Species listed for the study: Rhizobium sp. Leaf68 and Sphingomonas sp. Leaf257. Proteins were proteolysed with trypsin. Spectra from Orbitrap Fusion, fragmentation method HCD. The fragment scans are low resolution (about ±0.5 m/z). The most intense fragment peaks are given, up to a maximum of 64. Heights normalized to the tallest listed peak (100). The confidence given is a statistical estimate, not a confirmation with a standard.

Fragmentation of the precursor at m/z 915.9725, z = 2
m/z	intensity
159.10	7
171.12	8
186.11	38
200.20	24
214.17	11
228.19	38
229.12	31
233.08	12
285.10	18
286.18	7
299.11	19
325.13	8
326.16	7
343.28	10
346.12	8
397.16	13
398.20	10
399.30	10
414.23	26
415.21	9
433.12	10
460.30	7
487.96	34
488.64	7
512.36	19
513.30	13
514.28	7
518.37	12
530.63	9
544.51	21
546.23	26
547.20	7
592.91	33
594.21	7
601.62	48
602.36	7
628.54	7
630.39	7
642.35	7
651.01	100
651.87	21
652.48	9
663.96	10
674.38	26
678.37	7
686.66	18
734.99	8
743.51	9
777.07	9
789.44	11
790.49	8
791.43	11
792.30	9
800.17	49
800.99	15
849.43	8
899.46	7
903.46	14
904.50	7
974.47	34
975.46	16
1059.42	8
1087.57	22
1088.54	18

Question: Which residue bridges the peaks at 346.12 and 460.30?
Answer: Subtraction gives 114.18, which matches the residue mass of asparagine (N) (114.04).

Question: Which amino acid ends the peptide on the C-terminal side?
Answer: Residue: valine (V).

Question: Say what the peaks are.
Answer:
233.08: y2 +DV
346.12: y3 +L
460.30: y4 +N
630.39: y6 +VA
286.18: b2 +RE
433.12: b3 +F
546.23: b4 +I
674.38: b5 +Q
789.44: b6 +D
903.46: b7 +N
974.47: b8 +A
487.96: b8²⁺
1087.57: b9 +L
544.51: b9²⁺
601.62: b10²⁺ +N
651.01: b11²⁺ +V
743.51: b13²⁺ +AN
800.17: b14²⁺ +L
518.37: a4
547.20: b4 iso1
904.50: b7 iso1
975.46: b8 iso1
1088.54: b9 iso1

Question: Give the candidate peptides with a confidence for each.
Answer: REFIQDNALNVANLDV [99%]

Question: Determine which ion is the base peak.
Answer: m/z 651.01, ion b11²⁺, the first 11 residues (REFIQDNALNV), charge 2+.

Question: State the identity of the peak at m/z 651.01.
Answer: At m/z 651.01: b11²⁺, corresponding to the first 11 residues (REFIQDNALNV), charge 2+.